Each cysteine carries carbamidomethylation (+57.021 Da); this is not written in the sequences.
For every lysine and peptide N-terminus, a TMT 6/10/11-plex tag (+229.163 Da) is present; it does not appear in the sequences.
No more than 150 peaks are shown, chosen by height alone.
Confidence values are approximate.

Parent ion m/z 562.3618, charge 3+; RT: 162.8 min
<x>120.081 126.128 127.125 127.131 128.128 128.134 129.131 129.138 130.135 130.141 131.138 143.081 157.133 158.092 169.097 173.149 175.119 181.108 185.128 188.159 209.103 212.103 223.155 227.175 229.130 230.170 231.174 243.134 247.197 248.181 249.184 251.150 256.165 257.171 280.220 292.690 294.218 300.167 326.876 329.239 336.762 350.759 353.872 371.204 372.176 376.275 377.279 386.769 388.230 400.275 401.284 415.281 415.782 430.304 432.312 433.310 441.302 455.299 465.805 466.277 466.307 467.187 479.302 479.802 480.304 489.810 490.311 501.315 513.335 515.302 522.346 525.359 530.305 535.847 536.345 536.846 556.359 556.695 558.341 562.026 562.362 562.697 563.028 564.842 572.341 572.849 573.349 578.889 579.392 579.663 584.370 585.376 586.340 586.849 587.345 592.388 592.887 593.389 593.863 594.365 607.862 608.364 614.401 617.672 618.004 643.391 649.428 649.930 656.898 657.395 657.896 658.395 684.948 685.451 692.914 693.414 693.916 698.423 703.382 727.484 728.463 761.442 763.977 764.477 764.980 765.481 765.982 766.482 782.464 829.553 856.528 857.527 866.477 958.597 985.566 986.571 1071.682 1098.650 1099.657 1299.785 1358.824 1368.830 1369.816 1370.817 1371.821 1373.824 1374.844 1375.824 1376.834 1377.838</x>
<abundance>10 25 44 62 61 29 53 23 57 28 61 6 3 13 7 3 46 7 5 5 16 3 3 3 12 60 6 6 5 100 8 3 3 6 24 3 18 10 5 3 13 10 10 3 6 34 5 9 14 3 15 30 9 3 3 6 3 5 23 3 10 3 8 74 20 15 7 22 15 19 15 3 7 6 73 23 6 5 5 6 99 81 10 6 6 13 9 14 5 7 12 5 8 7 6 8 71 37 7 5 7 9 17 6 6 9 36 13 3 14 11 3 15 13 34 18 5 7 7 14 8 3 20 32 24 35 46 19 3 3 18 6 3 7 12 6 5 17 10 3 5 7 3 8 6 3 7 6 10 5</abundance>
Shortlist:
1) KLEELLLAAAR, probability 0.99
Molecular formula: C71[13C]8H139N17[15N]2O20 | Monoisotopic mass: 1684.0653 Da | Error: -1.0 ppm | Matched intensity: 59% | Bonds covered: 9 of 10 | Taxon: Homo sapiens
Peak assignments:
175.12 y1
388.23 y4
501.32 y5
614.40 y6
727.48 y7
856.53 y8
985.57 y9
1098.65 y10
294.22 b1++
350.76 b2++
829.55 b3
415.28 b3++
958.60 b4
479.80 b4++
1071.68 b5
536.35 b5++
592.89 b6++
649.43 b7++
684.95 b8++
158.09 y1-NH3
229.13 y2-NH3
300.17 y3-NH3
371.20 y4-NH3
584.37 b6-NH3++
556.36 parent-H2O+++
562.36 parent+++
256.17 LAA internal
372.18 LEE internal
230.17 intact tag
126.13 tag reporter
127.13 tag reporter
127.13 tag reporter
128.13 tag reporter
128.13 tag reporter
129.13 tag reporter
129.14 tag reporter
130.14 tag reporter
130.14 tag reporter
131.14 tag reporter
231.17 intact tag isotope
415.78 b3++ isotope
480.30 b4++ isotope
536.85 b5++ isotope
556.70 parent-H2O+++ isotope
562.70 parent+++ isotope
563.03 parent+++ 2nd isotope
593.39 b6++ isotope
649.93 b7++ isotope
685.45 b8++ isotope
857.53 y8 isotope
986.57 y9 isotope
1099.66 y10 isotope

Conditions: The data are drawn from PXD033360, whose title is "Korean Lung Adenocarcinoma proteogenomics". Sample organism: Homo sapiens. Sample conditions: material: lung tissue; clinical group: never-smoker lung adenocarcinoma without EGFR or ALK alteration; extract: tryptic peptides, high-pH reversed-phase fraction, global proteome; fraction: 22. Digestion protease: trypsin. Data were collected with HCD fragmentation on Q Exactive.